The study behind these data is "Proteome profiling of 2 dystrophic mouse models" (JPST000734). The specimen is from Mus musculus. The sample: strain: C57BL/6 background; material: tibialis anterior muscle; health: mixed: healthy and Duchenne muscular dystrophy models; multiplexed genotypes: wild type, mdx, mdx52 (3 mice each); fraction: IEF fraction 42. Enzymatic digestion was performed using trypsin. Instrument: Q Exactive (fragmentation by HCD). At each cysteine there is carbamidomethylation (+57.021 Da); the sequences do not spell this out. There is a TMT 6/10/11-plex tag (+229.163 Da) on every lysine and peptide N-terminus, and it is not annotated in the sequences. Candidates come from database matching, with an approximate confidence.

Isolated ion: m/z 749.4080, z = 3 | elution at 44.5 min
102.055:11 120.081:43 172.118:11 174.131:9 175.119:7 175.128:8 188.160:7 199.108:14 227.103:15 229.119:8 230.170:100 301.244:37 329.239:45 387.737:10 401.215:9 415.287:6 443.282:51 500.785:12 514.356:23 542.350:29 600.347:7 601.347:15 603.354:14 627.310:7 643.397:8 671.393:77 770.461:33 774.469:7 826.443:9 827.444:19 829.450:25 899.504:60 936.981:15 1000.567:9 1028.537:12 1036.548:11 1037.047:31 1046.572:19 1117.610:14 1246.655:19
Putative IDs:
- VNVEVEFAEPEP(ox)ERK (confidence 0.70)
- something unlisted (confidence 0.30)
Neutral mass: 2245.202 Da
Identified fragments: 230.170 whole tag, 671.393 b4+, 899.504 b6+, 443.282 b2+, 329.239 b1+, 120.081 F immonium, 301.244 a1+, 770.461 b5+, 542.350 b3+, 514.356 a3+, 1046.572 b7+, 1246.655 b9+, 227.103 int(EP), 1117.610 b8+, 199.108 int(EP-CO), 500.785 y6++, 102.055 E immonium, 387.737 y4++, 1000.567 y6+, 229.119 int(VE), 643.397 a4+, 774.469 y4+, 415.287 a2+